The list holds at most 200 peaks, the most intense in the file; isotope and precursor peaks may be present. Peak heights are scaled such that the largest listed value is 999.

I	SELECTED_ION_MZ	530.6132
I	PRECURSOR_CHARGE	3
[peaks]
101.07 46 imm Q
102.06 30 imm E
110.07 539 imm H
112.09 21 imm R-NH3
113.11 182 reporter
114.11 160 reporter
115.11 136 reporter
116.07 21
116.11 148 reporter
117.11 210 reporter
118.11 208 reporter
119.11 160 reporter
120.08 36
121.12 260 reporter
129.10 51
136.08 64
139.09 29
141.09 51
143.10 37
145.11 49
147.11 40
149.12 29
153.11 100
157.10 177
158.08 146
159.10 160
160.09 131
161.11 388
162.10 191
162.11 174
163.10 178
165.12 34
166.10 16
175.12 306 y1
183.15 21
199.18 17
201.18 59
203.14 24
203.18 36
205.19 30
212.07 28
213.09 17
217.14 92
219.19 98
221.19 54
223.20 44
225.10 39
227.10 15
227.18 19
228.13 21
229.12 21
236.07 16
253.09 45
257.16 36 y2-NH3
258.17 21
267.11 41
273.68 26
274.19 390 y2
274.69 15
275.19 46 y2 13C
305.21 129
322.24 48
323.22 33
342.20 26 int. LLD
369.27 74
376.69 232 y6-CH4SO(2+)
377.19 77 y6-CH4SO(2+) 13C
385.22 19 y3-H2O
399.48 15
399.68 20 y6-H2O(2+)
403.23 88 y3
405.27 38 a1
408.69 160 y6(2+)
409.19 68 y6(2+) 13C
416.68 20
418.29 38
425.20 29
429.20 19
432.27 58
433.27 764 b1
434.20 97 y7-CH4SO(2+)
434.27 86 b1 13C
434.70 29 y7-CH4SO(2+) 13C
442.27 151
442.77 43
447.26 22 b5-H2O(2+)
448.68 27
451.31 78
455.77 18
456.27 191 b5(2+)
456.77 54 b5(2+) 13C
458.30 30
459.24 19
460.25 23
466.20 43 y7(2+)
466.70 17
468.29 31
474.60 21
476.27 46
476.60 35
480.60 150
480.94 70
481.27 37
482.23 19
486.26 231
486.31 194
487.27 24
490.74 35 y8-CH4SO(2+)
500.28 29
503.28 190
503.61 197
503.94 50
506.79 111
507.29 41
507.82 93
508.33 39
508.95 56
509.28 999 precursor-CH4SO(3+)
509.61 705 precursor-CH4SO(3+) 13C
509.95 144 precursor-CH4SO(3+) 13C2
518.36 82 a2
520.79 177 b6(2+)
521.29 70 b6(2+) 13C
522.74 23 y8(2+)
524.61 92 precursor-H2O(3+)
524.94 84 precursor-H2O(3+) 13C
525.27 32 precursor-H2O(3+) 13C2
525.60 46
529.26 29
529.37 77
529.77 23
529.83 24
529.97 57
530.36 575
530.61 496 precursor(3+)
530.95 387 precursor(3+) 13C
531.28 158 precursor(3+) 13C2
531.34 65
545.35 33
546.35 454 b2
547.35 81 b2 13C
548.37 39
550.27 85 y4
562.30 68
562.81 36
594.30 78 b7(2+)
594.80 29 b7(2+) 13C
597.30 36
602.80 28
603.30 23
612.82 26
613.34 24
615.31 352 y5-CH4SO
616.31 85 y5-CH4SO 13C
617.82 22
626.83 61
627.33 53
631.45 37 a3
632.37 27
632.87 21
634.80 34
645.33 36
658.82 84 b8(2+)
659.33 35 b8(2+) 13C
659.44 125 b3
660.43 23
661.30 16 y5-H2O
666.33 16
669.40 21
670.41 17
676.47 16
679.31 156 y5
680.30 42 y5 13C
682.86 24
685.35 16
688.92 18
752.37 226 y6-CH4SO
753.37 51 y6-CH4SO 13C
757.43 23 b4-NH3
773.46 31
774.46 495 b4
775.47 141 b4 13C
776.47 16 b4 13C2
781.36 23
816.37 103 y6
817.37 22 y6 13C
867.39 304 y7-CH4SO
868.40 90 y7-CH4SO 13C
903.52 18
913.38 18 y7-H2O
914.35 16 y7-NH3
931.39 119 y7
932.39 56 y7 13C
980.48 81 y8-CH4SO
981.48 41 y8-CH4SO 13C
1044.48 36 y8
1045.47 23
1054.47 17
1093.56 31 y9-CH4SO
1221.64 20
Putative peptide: [+304.2054]-QLLDHEM[+15.9949]EVR
Certainty: firm
Also possible: none
Monoisotopic mass: 1588.8186 Da; Mass error: -0.5 ppm; Share of listed intensity explained: 62%; Bonds covered: 9 of 9; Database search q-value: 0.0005; Organism: Phaeodactylum tricornutum; Neutral mass: 1588.818 Da; Residues whose order the peaks leave open: none

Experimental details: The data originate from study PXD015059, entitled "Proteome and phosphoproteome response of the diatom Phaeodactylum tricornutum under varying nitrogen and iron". The sample was obtained from Phaeodactylum tricornutum. Recorded for this sample: material: cells. For digestion, trypsin was used. Which instrument? LTQ Orbitrap Velos.